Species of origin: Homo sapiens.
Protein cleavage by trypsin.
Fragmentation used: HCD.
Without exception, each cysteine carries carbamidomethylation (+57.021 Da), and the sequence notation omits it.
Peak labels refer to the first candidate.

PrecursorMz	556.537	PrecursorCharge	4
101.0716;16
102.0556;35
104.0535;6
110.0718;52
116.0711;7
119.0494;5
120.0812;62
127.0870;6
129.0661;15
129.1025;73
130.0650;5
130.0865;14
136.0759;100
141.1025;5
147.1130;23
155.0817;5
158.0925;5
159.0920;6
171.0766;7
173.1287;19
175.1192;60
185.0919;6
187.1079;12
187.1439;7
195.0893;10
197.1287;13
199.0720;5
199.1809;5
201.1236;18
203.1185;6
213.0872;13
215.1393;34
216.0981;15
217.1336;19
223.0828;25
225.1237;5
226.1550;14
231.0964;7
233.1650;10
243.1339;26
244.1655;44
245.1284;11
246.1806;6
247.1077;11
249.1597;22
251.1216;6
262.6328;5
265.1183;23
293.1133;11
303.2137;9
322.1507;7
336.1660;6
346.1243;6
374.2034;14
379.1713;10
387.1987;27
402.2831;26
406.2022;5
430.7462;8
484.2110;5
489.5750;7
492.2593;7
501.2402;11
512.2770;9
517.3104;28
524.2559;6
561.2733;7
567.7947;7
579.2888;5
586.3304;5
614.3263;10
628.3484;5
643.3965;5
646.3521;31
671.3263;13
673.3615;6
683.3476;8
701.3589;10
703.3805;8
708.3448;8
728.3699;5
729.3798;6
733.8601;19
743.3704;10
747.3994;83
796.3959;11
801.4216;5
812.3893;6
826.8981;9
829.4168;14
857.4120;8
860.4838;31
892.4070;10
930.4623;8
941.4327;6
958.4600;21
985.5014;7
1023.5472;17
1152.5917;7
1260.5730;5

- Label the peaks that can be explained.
  immonium Q 101.0716; immonium E 102.0556; immonium Y 136.0759; y(1)-NH3 158.0925; y(1) 175.1192; b(2)-NH3 199.0720; b(2) 216.0981; b(4)++ 251.1216; y(2) 303.2137; internal-TED 346.1243; y(6)++ 374.2034; y(3) 402.2831; b(7)-H2O++ 406.2022; y(7)++ 430.7462; b(4)-NH3 484.2110; b(4) 501.2402; y(8)++ 512.2770; y(4) 517.3104; y(9)-H2O++ 567.7947; a(5) 586.3304; b(5) 614.3263; y(5) 646.3521; a(6) 673.3615; b(6)-H2O 683.3476; b(6) 701.3589; y(6) 747.3994; y(13)-H2O++ 796.3959; a(7) 801.4216; b(7)-NH3 812.3893; b(7) 829.4168; y(7) 860.4838; a(8) 930.4623; b(8)-NH3 941.4327; b(8) 958.4600; y(8) 1023.5472; y(9) 1152.5917

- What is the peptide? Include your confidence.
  {"TNERLSQELEYLTEDVKR": 0.99}

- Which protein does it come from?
  Nucleoprotein TPR (TPR, P12270), residues 130 to 147.

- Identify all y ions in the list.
  y1, y2, y3, y4, y5, y6, y7, y8 and y9.